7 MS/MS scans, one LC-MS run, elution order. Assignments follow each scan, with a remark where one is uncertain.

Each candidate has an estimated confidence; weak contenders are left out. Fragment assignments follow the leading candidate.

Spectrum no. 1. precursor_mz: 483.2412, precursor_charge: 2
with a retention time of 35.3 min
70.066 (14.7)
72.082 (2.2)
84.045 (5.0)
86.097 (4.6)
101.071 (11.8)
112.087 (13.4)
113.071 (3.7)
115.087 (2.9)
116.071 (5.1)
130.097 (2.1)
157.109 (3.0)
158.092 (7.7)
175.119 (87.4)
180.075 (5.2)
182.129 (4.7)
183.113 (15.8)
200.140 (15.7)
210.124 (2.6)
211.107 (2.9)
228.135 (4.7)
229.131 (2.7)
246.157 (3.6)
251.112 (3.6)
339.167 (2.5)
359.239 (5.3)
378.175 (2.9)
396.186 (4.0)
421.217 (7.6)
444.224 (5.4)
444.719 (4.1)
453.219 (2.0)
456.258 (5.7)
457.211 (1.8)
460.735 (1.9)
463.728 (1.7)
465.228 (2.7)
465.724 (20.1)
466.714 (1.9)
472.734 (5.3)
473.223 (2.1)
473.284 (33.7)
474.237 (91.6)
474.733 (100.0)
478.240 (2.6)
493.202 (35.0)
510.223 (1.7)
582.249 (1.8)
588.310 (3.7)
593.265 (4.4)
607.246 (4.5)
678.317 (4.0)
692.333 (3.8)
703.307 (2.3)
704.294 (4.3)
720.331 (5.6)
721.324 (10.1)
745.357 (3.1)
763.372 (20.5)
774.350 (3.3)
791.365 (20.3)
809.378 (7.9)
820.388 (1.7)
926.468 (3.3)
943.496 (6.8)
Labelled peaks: no ion series assigned
Top candidate: not identified

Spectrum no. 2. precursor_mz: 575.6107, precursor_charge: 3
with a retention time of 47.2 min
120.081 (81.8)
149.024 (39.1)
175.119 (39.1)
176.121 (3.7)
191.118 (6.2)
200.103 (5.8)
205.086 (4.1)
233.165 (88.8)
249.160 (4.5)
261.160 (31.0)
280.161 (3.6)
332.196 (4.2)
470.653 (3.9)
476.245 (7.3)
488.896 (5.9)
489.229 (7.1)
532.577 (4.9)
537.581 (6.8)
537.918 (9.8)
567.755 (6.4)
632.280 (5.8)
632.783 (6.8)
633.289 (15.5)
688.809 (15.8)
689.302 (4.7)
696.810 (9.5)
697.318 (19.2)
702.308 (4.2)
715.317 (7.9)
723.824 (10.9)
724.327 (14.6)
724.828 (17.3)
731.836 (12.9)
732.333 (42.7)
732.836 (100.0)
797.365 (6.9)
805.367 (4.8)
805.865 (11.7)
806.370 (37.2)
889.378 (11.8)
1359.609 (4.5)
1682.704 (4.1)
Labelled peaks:
- y1 +R, 175.119
- y4 +SVD, 476.245
- y10^2, 633.289
- y11^2 +Q, 697.318
- y12^2 +A, 732.836
- y12^3, 488.896
- y13^2 +F, 806.370
- y13^3, 537.918
- b2 +LF, 261.160
- b3 +A, 332.196
- y9-17^2, 567.755
- y11-17^2, 688.809
- y12-17^2, 724.327
- y13-18^2, 797.365
- a2, 233.165
- int. AQ, 200.103
- immonium F, 120.081
- y1 M+1, 176.121
- y12^3 M+1, 489.229
- y12-17^2 M+1, 724.828
Top candidate: LFAQNH[Oxidation]NDRHSVDR
Match confidence: 20%
Other possibilities: LFAQNHNDRH[Oxidation]SVDR (20%)
These differ only in where the modification sits.

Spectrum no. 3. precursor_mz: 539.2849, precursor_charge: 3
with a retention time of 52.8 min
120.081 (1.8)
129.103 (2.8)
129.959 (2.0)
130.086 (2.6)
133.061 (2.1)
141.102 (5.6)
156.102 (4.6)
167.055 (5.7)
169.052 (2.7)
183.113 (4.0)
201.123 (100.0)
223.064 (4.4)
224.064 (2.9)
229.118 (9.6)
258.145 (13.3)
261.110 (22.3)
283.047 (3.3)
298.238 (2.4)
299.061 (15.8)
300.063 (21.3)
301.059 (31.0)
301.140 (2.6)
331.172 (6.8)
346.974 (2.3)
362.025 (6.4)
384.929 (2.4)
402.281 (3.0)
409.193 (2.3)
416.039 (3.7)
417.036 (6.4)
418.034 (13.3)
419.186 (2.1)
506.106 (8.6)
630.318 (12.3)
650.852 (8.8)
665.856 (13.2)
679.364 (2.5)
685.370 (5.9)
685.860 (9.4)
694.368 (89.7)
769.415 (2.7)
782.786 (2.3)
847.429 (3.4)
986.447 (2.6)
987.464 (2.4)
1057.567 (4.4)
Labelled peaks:
- y3 +RVK, 402.281
- y7, 847.429
- y9 +PL, 1057.567
- y11^2 +SR, 650.852
- y12^2 +S, 694.368
- b2 +DI, 229.118
- b7, 769.415
- y1-18, 129.103
- y1-17, 130.086
- y12-18^2, 685.370
- y12-17^2, 685.860
- a2, 201.123
- int. SSR, 331.172
Top candidate: DISSRPLSD[Carbamidomethyl]ADRVK
Match confidence: 20%
Other possibilities: DISSRPLSDAD[Carbamidomethyl]RVK (20%)
These differ only in where the modification sits.

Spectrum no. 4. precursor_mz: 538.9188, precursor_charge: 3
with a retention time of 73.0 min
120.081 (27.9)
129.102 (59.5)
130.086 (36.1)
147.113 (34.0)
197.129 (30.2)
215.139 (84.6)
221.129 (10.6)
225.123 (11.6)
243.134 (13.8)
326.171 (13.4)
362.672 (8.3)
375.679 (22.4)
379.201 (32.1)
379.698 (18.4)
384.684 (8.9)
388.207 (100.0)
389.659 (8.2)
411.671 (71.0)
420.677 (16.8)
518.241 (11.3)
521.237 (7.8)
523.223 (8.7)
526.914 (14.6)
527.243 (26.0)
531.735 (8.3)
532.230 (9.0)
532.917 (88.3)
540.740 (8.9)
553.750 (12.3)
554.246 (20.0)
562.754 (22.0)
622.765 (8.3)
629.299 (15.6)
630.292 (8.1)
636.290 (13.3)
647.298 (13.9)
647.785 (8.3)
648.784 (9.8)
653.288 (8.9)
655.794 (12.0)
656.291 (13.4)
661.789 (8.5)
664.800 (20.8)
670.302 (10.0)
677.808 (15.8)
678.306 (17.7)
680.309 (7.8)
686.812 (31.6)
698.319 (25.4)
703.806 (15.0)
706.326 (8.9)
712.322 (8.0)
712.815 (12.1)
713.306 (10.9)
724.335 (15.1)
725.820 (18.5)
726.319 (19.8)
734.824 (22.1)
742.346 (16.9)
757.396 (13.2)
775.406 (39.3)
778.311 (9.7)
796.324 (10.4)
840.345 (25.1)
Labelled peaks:
- y1 +K, 147.113
- y6, 775.406
- y6^2, 388.207
- y9^2 +PVD[Cation:Ca], 562.754
- y10^2 +F, 636.290
- y11^2 +T, 686.812
- b2 +EL, 243.134
- b7, 840.345
- b12^2, 734.824
- y1-18, 129.102
- y1-17, 130.086
- y6-18, 757.396
- y6-18^2, 379.201
- y9-18^2, 553.750
- y11-18^2, 677.808
- y11-17^2, 678.306
- b2-18, 225.123
- b3-18, 326.171
- b9-18^2, 554.246
- b11-18^2, 661.789
- b12-18^2, 725.820
- a2, 215.139
- parent-18^3, 532.917
- int. PV, 197.129
- immonium F, 120.081
- b12-18^2 M+1, 726.319
Top candidate: ELTFPVDERNTQK with a calcium ion in place of two protons (+37.947 Da) (unlocalised)
Match confidence: 40%

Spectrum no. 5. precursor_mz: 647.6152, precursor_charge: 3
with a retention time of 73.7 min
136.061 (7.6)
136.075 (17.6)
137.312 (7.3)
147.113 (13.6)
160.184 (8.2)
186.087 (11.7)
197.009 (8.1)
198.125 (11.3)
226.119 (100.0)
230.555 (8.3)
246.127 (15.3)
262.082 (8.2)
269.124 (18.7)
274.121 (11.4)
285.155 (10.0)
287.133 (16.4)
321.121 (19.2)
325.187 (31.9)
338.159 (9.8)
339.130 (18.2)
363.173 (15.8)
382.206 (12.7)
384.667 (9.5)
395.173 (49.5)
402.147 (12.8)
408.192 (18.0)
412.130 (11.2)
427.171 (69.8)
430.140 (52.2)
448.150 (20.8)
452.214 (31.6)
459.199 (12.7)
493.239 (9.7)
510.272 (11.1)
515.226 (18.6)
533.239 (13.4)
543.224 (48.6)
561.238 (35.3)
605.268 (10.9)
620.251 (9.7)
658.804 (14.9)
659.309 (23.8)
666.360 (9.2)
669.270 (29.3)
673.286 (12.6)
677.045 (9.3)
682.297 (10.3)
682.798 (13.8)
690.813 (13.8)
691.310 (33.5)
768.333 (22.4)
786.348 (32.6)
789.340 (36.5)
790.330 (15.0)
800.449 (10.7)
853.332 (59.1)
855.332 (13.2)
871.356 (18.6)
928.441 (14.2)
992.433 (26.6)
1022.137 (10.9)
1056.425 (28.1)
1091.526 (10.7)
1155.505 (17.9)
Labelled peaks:
- y1 +K, 147.113
- y3 +M[Oxidation]N, 408.192
- y6 +WNM[Dioxidation], 871.356
- y8 +GQ, 1056.425
- y9 +V, 1155.505
- y11^2 +PQ, 690.813
- b4, 448.150
- b5 +L, 561.238
- b7 +PQ, 786.348
- y8-64, 992.433
- y11-64^2, 658.804
- y11-17^2, 682.297
- b4-18, 430.140
- b5-18, 543.224
- b7-18, 768.333
- a5, 533.239
- int. QVG, 285.155
- int. PQV, 325.187
- int. PQVGQ, 510.272
- y11-64^2 M+1, 659.309
- y11-17^2 M+1, 682.798
Top candidate: EGTC[Carbamidomethyl]LPQVGQWNM[Dioxidation]M[Oxidation]NK
Match confidence: 20%
Other possibilities: EGTC[Carbamidomethyl]LPQVGQW[Dioxidation]NMM[Oxidation]NK (15%)
These differ only in where the modification sits.

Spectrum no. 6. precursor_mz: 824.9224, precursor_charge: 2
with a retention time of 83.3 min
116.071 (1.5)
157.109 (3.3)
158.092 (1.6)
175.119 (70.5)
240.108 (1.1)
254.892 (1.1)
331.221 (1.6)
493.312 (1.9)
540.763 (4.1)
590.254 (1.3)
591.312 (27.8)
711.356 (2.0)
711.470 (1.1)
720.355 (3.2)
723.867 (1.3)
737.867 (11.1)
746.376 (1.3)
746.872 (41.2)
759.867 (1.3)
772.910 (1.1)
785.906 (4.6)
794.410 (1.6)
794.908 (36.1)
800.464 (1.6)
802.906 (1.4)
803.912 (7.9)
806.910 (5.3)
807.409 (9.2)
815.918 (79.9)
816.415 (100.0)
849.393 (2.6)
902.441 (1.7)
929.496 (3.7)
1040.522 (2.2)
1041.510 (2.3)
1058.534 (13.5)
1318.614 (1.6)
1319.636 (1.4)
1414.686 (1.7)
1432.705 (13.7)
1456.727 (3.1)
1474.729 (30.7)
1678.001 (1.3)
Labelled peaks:
- y1 +R, 175.119
- y2 +R, 331.221
- y9, 929.496
- y10 +E, 1058.534
- y13^2 +LLD[Cation:Na], 711.356
- b5, 591.312
- b6 +E, 720.355
- b7 +E, 849.393
- b14, 1474.729
- b14^2, 737.867
- y1-18, 157.109
- y1-17, 158.092
- y10-18, 1040.522
- y10-17, 1041.510
- y14-17^2, 759.867
- b14-18, 1456.727
- parent-18^2, 815.918
- parent-17^2, 816.415
Top candidate: INLLDEEVGAGGQRR with a sodium ion in place of a proton (+21.982 Da); the site is not settled
Match confidence: 40%

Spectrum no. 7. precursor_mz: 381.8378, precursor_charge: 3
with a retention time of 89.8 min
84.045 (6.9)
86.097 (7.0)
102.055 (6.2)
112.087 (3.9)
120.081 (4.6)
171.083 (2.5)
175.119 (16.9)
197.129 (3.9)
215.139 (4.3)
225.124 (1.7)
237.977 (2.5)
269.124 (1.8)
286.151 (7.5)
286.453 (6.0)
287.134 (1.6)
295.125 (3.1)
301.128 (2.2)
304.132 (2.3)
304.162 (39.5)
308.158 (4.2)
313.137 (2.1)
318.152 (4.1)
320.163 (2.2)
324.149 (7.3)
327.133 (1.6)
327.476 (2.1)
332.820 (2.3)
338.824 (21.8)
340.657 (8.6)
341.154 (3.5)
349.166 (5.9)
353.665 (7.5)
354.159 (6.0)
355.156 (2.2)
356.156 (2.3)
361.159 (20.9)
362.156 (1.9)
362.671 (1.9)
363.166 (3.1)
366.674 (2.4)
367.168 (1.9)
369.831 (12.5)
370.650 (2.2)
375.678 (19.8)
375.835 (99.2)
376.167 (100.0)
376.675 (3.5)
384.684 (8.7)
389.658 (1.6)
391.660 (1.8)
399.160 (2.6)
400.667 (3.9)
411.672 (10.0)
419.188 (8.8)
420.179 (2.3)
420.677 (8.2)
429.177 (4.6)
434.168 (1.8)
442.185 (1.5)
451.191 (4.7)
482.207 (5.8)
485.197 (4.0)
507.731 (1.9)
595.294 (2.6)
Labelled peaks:
- y1 +R, 175.119
- y2 +E, 304.162
- y5^2 +PVD[Cation:Ca], 327.133
- y6^2 +F, 400.667
- y7^2 +T, 451.191
- y7^3, 301.128
- y8^2 +L, 507.731
- y8^3, 338.824
- y2-18, 286.151
- y2-17, 287.134
- y6-18^2, 391.660
- y7-18^2, 442.185
- b2-18, 225.124
- a1, 102.055
- a2, 215.139
- parent-18^3, 375.835
- parent-17^3, 376.167
- int. PV, 197.129
- immonium E-18, 84.045
- immonium L/I, 86.097
- immonium R-17, 112.087
- immonium F, 120.081
Top candidate: ELTFPVDER with a calcium ion in place of two protons (+37.947 Da); the site is not settled
Match confidence: 90%

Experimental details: This one is from Arabidopsis thaliana. The study examines arginine methylation of the Arabidopsis silencing effector AGO1 and the PRMT enzymes responsible. An AGO1 protein band excised from SDS-PAGE was digested and analysed by LC-MS/MS to map symmetric and asymmetric arginine dimethylation sites. SDS-PAGE band excised, reduced (DTT), alkylated (iodoacetamide), in-gel trypsin digest; nanoLC C18 (Easy-nLC 1000) coupled to Q Exactive Plus, positive mode, DDA top10 HCD. Recorded for this sample: extract: in-gel trypsin digest. The peptides result from digestion with trypsin.